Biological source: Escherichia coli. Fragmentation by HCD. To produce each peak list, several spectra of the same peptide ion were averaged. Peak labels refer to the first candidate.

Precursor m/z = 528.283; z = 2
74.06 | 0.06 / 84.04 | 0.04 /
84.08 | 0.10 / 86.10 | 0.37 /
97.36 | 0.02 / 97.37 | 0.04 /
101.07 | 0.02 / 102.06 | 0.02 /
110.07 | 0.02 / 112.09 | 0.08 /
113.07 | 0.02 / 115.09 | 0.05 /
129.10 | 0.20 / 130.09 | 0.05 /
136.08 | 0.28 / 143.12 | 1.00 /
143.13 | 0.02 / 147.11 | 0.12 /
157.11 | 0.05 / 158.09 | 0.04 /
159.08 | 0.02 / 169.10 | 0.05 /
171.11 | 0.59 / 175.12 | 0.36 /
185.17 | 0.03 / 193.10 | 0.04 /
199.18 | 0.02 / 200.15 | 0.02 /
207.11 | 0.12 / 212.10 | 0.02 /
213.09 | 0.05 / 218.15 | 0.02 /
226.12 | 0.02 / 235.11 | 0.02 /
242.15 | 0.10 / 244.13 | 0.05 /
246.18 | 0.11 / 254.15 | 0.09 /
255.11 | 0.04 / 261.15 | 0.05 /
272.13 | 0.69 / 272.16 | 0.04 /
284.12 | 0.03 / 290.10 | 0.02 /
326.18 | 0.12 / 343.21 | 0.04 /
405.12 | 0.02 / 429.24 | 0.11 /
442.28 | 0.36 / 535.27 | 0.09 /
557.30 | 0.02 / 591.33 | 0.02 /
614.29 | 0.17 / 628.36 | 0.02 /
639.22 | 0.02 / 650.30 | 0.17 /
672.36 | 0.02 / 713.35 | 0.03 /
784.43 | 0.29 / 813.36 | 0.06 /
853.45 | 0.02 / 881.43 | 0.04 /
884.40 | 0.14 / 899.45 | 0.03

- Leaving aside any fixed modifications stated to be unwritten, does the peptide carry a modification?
  Yes, deamidation on N2.

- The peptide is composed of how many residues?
  Residue count: 9.

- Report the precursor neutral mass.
  The expression (m/z − 1.00728) × 2 evaluates to 1054.551 Da.

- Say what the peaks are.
  175.12,y1
343.21,y3
442.28,y4
557.30,y5
784.43,y7
899.45,y8
272.13,b2
614.29,b5
157.11,y1-H2O
158.09,y1-NH3
326.18,y3-NH3
255.11,b2-NH3
86.10,imm L/I
112.09,imm R-NH3

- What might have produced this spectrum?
  RN(+0.98)NIDVPAR - very high

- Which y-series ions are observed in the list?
  y1, y3, y4, y5, y7 and y8.

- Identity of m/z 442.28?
  mz=442.28; ion=y4; description=the last 4 residues (VPAR), charge 1+

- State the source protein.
  Type I restriction enzyme EcoKI endonuclease subunit (hsdR, P08956), residues 315 to 323.